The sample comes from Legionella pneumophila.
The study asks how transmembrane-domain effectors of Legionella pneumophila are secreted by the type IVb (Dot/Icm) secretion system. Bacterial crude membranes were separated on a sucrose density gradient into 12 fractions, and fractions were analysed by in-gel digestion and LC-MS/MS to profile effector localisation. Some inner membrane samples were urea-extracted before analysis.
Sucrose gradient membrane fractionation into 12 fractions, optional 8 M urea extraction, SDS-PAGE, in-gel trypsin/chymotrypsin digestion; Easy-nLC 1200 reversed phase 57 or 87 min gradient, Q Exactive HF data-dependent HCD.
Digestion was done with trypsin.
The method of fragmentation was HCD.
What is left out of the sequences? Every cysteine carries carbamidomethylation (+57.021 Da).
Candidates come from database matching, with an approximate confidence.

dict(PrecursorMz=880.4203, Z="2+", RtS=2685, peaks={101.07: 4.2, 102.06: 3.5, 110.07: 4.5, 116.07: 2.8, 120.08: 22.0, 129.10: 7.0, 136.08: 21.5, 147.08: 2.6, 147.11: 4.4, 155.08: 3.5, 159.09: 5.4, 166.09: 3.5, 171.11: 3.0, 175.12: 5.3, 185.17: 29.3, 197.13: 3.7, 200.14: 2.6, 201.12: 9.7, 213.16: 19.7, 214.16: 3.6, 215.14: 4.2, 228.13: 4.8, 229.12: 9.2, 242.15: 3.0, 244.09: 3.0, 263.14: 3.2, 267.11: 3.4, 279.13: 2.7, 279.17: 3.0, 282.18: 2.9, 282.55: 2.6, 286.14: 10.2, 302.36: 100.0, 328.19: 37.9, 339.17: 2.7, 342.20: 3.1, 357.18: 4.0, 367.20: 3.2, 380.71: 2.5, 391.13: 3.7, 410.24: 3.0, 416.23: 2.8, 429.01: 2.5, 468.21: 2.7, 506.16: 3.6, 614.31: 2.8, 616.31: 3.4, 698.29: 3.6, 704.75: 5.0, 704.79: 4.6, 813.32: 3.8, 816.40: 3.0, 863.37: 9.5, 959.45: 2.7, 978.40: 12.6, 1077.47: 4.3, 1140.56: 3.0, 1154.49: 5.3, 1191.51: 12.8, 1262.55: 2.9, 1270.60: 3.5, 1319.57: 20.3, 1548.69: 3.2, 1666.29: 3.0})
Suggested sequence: VIDLGANVDSCAEHLF - 0.99
Molecular formula: C76H118N20O26S
Calculated monoisotopic mass: 1758.8247 Da
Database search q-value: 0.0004
Protein: Phosphate acyltransferase (plsX, Q5ZVP8)
Neutral mass: 1758.826 Da
Peptide ends: one end was not made by the enzyme
Order not shown by the fragments: V1-I2, S10-C11, A12-E13
Marked peaks: 166.09 y1, 279.17 y2, 416.23 y3, 616.31 y5, 863.37 y7, 978.40 y8, 1077.47 y9, 1191.51 y10, 1262.55 y11, 1319.57 y12, 213.16 b2, 328.19 b3, 185.17 a2, 242.15 int(LGA), 286.14 int(DLG), 342.20 int(IDL), 357.18 int(DLGA), 102.06 imm. E, 110.07 imm. H, 120.08 imm. F